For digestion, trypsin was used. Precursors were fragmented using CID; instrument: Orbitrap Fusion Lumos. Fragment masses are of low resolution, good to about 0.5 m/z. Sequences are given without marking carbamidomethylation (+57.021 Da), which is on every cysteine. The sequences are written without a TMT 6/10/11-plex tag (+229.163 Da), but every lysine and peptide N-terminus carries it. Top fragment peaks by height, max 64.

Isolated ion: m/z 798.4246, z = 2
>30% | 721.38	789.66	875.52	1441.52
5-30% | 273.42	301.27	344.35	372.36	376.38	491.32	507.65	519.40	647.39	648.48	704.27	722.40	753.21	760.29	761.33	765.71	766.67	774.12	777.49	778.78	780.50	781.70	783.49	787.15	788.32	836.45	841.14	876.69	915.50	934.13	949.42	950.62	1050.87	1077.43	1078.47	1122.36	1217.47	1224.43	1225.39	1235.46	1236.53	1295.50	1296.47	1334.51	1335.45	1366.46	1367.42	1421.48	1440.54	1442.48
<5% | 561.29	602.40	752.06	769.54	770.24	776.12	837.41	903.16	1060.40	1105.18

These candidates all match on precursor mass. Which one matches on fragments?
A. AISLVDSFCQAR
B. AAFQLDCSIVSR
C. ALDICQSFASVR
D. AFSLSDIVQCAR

B, which is AAFQLDCSIVSR. Series b and y, matched ions: 6 for A, 17 for B, 5 for C and 4 for D.

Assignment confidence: 99%
Interpreted peaks: 561.29 -> y5, 721.38 -> y6, 836.45 -> y7, 949.42 -> y8, 1077.43 -> y9, 1224.43 -> y10, 1295.50 -> y11, 301.27 -> b1, 372.36 -> b2, 519.40 -> b3, 647.39 -> b4, 760.29 -> b5, 875.52 -> b6, 1235.46 -> b9, 1334.51 -> b10, 704.27 -> y6-NH3, 1060.40 -> y9-NH3, 273.42 -> a1, 491.32 -> a3, 789.66 -> parent-H2O²⁺, 722.40 -> y6 13C, 761.33 -> b5 13C, 837.41 -> y7 13C, 876.69 -> b6 13C, 1078.47 -> y9 13C, 1225.39 -> y10 13C, 1236.53 -> b9 13C, 1296.47 -> y11 13C, 1335.45 -> b10 13C